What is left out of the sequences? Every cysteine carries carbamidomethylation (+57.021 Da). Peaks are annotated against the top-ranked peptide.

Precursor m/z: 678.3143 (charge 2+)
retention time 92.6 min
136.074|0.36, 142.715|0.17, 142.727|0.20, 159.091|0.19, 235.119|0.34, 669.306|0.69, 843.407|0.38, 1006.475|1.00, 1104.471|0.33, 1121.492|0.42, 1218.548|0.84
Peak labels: 843.407 (y6), 1006.475 (y7 +Y), 1121.492 (y8 +D), 1218.548 (y9 +P), 235.119 (b2 +HP), 1104.471 (y8-NH3), 669.306 (p-H2O²⁺), 136.074 (immonium Y), 159.091 (immonium W)
Match: HPDYFTSFWR (prob. 90%)
Molecular formula: C66H82N16O16
Calculated monoisotopic mass: 1354.6095 Da
Precursor error: +3.4 ppm
Matched intensity: 93%
Bond coverage: 4 of 9
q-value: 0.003
Source protein: Sestrin-2 (SESN2, P58004)
Protein positions: 86-95
Taxon: Homo sapiens
Precursor neutral mass: 1354.614 Da
Cleavage: one end was not made by the enzyme
Residues the ladder does not order: F5-R10

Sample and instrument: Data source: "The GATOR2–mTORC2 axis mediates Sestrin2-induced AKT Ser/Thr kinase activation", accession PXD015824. The sample was sourced from Homo sapiens. Sample details: strain: HepG2; material: cell lysate; extract: anti-Flag pull-down; time: 24 h after adenovirus. The digestion used trypsin. Acquisition details: instrument Orbitrap Fusion, fragmentation HCD.